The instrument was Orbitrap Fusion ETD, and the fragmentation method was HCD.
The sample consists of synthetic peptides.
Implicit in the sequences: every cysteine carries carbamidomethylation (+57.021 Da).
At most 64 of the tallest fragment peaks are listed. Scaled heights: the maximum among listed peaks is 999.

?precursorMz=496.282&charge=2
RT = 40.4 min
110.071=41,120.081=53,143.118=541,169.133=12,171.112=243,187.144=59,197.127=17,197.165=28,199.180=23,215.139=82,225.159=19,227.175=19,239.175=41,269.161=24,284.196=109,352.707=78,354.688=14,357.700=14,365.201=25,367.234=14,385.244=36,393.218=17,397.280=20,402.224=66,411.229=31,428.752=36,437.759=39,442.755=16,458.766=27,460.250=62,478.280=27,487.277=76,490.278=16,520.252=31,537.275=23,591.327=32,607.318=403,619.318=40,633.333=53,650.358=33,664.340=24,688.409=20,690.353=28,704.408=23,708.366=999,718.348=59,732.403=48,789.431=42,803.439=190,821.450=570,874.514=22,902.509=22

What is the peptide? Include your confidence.
  GLLTFRDVA (confidence 99%)

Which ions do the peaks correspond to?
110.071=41 none,120.081=53 imm F,143.118=541 a2,169.133=12 none,171.112=243 b2,187.144=59 internal LT-CO,197.127=17 internal LT-H2O,197.165=28 none,199.180=23 internal LL-CO,215.139=82 internal LT,225.159=19 none,227.175=19 internal LL,239.175=41 none,269.161=24 none,284.196=109 b3,352.707=78 none,354.688=14 y6++,357.700=14 none,365.201=25 none,367.234=14 b4-H2O,385.244=36 b4,393.218=17 b7-H2O++,397.280=20 none,402.224=66 b7++,411.229=31 y7++,428.752=36 none,437.759=39 none,442.755=16 b8-H2O++,458.766=27 y8-H2O++,460.250=62 y4,478.280=27 none,487.277=76 precursor-H2O++,490.278=16 none,520.252=31 internal TFRD,537.275=23 none,591.327=32 none,607.318=403 y5,619.318=40 none,633.333=53 none,650.358=33 none,664.340=24 none,688.409=20 b6,690.353=28 y6-H2O,704.408=23 none,708.366=999 y6,718.348=59 none,732.403=48 none,789.431=42 none,803.439=190 b7,821.450=570 y7,874.514=22 a8,902.509=22 b8

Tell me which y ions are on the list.
y4, y5, y6 and y7.

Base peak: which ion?
m/z 708.366 is labelled y6, which refers to the last 6 residues (TFRDVA), charge 1+.

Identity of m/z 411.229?
m/z 411.229 = y7++; the last 7 residues (LTFRDVA), charge 2+.

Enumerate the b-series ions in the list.
b2, b3, b4, b6, b7 and b8.